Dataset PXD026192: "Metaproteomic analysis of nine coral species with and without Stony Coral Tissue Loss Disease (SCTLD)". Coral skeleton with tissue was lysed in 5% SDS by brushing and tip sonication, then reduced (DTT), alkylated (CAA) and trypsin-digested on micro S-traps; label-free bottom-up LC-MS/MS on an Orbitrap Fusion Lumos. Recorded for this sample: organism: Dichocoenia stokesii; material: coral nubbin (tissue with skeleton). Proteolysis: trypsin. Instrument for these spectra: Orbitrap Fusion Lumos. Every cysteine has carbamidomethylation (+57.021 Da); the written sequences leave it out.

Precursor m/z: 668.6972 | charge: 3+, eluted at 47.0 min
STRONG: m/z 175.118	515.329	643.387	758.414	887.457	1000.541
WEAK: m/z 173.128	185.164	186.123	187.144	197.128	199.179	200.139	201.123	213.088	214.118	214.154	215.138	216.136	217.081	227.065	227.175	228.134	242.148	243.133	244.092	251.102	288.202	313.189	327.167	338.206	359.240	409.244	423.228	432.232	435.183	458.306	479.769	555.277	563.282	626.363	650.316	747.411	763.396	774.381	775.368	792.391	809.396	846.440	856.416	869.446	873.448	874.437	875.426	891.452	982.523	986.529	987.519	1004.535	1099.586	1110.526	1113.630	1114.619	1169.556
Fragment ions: y1 = 175.118, y2 = 288.202, y3 = 359.240, y4 = 458.306, y5 = 515.329, y6 = 643.387, y7 = 758.414, y8 = 887.457, y9 = 1000.541, y10 = 1113.630, b2 = 242.148, b7 = 792.391, b8 = 891.452, b9 = 1004.535, y6-NH3 = 626.363, y8-H2O = 869.446, y9-H2O = 982.523, b5-NH3 = 555.277, b7-H2O = 774.381, b7-NH3 = 775.368, b8-H2O = 873.448, b8-NH3 = 874.437, b9-H2O = 986.529, b9-NH3 = 987.519, a2 = 214.154, internal IS-CO = 173.128, internal LL-CO = 199.179, internal IS = 201.123, internal LE-CO = 215.138, internal SK = 216.136, internal LL = 227.175, internal GVA = 228.134, internal LE = 243.133, internal DQ = 244.092, internal DYGV = 435.183
Interpretation: QISKDYGVLLEDQGVALR
P(correct): 0.99
Formula: C88H146N24O29
Mass error: +0.5 ppm
Matched intensity: 73%
Bond coverage: 12 of 17
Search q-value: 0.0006
Measured neutral mass: 2003.070 Da